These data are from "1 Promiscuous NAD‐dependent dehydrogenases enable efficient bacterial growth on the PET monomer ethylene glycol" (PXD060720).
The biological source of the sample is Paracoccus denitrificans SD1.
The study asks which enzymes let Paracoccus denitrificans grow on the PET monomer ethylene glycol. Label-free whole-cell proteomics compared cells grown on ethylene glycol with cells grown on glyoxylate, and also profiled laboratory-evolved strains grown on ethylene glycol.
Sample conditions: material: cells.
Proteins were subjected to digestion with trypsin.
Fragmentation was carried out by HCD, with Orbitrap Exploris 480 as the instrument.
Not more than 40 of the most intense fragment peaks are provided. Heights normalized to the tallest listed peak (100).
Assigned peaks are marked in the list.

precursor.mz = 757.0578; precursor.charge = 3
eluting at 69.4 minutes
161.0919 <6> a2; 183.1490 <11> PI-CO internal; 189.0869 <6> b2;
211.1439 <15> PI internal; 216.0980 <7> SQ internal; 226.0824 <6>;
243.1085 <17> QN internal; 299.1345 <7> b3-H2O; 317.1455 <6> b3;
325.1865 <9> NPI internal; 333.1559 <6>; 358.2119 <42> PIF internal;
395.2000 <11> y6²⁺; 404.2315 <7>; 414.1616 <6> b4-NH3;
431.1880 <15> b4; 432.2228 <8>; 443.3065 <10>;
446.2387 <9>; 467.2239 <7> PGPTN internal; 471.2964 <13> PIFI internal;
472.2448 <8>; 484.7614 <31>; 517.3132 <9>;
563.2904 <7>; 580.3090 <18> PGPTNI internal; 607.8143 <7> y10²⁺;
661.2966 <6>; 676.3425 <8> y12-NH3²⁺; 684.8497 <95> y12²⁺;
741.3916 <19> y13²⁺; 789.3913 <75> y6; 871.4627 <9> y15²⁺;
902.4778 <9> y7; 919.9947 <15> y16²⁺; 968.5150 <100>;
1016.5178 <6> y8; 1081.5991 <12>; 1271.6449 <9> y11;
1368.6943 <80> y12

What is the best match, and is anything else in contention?
TSQNPIFIPGPTNIPEEMRK
Estimated confidence: confident
Alternatives: -

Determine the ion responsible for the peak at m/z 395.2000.
m/z 395.2000 is due to y6²⁺, that is, the last 6 residues (PEEMRK), charge 2+.

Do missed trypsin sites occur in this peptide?
The missed-cleavage count is 1, with no cut after R19.

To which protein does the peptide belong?
L-aspartate--glyoxylate aminotransferase (bhcA, A1B8Z3), residues 2 to 21.

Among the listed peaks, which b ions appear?
b2, b3 and b4.